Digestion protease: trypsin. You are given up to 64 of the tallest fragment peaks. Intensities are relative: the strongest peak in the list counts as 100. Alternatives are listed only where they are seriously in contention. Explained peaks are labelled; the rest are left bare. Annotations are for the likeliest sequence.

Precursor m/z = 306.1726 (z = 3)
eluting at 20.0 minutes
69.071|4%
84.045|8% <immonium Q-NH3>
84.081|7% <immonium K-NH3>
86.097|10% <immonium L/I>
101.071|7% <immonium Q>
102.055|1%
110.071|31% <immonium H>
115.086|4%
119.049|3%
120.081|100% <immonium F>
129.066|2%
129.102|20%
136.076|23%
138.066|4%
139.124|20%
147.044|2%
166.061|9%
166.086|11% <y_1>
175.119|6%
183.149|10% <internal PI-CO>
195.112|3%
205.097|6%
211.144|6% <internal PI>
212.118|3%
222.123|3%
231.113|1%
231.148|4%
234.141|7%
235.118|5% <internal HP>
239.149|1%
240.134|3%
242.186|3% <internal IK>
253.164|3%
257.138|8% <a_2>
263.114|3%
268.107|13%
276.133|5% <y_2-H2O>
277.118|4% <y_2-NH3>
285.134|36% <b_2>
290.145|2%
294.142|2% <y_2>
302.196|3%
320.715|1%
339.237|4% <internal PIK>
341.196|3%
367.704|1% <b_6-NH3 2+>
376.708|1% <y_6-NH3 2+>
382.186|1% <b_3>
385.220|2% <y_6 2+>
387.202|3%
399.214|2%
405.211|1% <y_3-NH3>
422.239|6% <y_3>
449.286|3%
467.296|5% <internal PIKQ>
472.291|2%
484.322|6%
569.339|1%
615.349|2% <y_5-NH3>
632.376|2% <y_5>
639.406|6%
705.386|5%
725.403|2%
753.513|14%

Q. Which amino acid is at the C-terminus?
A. It is phenylalanine (F).

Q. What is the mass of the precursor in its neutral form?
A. The calculation (m/z − 1.00728) × 3 returns 915.496 Da.

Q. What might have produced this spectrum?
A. FHPIKQF
Certainty: 0.99

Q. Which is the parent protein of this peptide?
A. Ubiquitin-activating enzyme E1 1 (SMACR_01774, A0A8S9A3E3), residues 393 to 399.